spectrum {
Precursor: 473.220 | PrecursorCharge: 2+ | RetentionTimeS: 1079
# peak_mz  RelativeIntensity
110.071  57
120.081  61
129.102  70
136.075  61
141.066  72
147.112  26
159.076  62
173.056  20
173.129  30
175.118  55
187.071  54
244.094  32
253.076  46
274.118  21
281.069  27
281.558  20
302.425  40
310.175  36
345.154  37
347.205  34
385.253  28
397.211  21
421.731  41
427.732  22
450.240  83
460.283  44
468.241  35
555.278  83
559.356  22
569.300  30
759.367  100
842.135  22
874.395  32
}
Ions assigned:
120.08: imm. F
129.10: y1-H2O
136.08: imm. Y
147.11: y1
159.08: a2
173.06: internal-DG
187.07: b2
244.09: b3
310.18: y2
397.21: y3
450.24: y4-H2O
468.24: y4
555.28: y5
759.37: y7
874.40: y8
ID: ADGFSASYK
Confidence in the match: 99%
Other possibilities: none found
Backbone bonds with an ion: 8 of 8; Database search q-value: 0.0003; From protein: Procollagen C-endopeptidase enhancer 1 (PCOLCE, Q15113); Residues: 263-271; Precursor neutral mass: 944.425 Da; Termini: one end was not made by the enzyme; Order taken from the database: none

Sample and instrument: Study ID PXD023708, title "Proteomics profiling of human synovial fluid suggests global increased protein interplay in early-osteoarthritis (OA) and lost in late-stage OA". Material from Homo sapiens was analysed. Digestion protease: trypsin. Fragment spectra were generated by HCD and measured on Q Exactive HF-X.